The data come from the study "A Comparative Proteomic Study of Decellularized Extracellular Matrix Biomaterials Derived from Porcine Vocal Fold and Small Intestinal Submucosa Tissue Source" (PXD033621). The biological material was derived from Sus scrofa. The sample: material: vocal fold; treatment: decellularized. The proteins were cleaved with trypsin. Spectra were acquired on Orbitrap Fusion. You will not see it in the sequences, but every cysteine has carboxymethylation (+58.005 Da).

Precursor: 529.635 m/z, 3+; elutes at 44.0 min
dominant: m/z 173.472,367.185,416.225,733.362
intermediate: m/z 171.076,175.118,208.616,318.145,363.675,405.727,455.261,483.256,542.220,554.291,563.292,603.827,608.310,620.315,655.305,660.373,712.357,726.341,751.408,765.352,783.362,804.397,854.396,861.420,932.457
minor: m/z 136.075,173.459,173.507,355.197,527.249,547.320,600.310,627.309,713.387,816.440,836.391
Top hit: APVLVN(deam)AAVTYSKPR (0.60)
Marked peaks: 136.075 immonium Y; 175.118 y(1); 554.291 y(10)++; 603.827 y(11)++; 660.373 y(12)++; 751.408 y(6)